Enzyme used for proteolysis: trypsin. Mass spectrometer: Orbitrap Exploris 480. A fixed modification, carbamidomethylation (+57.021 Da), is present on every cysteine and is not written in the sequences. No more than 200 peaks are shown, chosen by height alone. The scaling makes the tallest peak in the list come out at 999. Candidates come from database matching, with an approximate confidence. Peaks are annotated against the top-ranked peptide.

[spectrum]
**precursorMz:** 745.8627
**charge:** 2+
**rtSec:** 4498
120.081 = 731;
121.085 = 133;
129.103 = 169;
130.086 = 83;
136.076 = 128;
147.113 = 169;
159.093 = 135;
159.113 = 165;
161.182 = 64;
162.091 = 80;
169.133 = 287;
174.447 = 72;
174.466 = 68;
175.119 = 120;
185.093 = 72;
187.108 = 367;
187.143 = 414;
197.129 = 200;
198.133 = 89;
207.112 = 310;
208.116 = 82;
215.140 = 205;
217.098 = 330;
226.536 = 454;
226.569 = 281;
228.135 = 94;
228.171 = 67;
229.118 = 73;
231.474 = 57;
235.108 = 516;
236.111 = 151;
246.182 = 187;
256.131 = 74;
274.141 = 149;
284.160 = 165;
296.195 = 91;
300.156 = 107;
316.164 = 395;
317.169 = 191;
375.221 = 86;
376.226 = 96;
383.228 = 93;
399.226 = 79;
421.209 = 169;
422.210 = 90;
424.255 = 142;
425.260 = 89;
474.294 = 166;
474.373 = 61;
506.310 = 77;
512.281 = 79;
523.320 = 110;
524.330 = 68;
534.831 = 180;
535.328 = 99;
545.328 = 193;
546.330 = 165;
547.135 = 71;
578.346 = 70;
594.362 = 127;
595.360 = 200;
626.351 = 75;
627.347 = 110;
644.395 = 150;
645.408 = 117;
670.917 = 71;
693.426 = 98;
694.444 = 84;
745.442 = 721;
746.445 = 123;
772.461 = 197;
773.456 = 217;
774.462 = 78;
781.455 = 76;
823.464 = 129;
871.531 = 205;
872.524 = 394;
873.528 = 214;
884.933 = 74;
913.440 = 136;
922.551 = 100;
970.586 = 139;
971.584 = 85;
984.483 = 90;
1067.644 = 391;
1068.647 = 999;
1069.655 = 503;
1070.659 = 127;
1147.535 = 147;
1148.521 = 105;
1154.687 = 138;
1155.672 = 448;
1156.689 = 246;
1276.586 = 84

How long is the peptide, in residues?
The peptide is 12 residues long.

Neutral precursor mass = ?
The m/z less the proton mass (1.00728), all multiplied by 2, is 1489.711 Da.

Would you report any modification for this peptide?
No, nothing to report.

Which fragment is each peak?
120.081 -> F immonium, 187.143 -> a2+, 215.140 -> b2+, 197.129 -> b2-H2O+, 1147.535 -> y9+, 913.440 -> y7+, 121.085 -> F immonium 13C, 136.076 -> Y immonium, 175.119 -> y1+, 984.483 -> y8+, 1276.586 -> y10+, 506.310 -> y4+

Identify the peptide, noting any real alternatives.
* TLEYAYEDFAIR [0.99]

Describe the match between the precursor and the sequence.
Theory gives m/z 745.8617; the error is then +1.3 ppm.

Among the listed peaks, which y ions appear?
y1, y4, y7, y8, y9 and y10.

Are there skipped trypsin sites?
There are none.

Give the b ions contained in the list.
b2.